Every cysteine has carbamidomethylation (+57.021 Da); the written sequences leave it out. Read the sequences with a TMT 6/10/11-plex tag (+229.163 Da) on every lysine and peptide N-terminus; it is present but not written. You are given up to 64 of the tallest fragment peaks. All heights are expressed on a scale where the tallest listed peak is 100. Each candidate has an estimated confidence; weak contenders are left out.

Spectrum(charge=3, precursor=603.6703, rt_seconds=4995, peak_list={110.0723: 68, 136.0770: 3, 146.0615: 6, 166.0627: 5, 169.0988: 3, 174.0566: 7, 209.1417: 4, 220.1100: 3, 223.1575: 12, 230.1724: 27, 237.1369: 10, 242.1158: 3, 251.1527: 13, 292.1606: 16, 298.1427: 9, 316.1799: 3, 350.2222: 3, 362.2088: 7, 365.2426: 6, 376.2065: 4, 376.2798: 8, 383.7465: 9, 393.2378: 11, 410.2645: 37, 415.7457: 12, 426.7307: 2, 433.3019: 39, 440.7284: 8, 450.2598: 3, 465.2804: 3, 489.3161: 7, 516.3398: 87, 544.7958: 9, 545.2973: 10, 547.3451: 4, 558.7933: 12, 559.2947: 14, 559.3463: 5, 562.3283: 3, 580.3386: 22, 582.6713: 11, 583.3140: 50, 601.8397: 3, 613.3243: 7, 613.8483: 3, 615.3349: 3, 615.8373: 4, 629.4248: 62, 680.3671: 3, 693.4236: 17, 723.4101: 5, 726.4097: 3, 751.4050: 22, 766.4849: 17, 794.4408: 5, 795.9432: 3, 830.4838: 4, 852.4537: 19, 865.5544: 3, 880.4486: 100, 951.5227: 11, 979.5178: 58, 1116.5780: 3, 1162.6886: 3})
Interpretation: YW(kyn)PAEVHLM(ox)GK (fairly confident)
Modified residues: oxidation to kynurenine on W2 and oxidation on M9
Elemental formula: C78[13C]8H131N17[15N]2O21S
Theoretical neutral mass: 1807.9697 Da
Mass error: +10.7 ppm
Matched intensity: 82%
Bond coverage: 10 of 10
Protein match: Methionine--tRNA ligase (metG, B8FY31)
Observed mass: 1807.989 Da
Order not fixed by the main ion series: none
Annotation: 110.0723 = immonium H | 136.0770 = immonium Y | 169.0988 = internal PA | 209.1417 = internal VH-CO | 223.1575 = internal HL-CO | 230.1724 = cleaved tag | 237.1369 = internal VH | 251.1527 = internal HL | 298.1427 = internal PAE | 350.2222 = internal VHL | 365.2426 = a1 | 376.2798 = y1 | 383.7465 = y5-CH4SO++ | 393.2378 = b1 | 415.7457 = y5++ | 433.3019 = y2 | 465.2804 = y6++ | 516.3398 = y3-CH4SO | 558.7933 = b7++ | 559.2947 = b7++ isotope | 562.3283 = y3-H2O | 580.3386 = y3 | 583.3140 = b2 | 613.8483 = y9++ | 615.3349 = b8++ | 615.8373 = b8++ isotope | 629.4248 = y4-CH4SO | 680.3671 = b3 | 693.4236 = y4 | 723.4101 = a4 | 751.4050 = b4 | 766.4849 = y5-CH4SO | 830.4838 = y5 | 852.4537 = a5 | 865.5544 = y6-CH4SO | 880.4486 = b5 | 951.5227 = a6 | 979.5178 = b6 | 1116.5780 = b7 | 1162.6886 = y9-CH4SO

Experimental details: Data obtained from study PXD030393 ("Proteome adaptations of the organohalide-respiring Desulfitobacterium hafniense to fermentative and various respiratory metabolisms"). Origin (species): Desulfitobacterium hafniense DCB-2. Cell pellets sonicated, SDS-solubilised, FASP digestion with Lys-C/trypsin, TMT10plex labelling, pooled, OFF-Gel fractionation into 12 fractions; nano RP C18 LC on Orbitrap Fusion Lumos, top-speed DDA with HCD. Cleavage enzyme: trypsin. Spectra were recorded on Orbitrap Fusion Lumos using HCD fragmentation.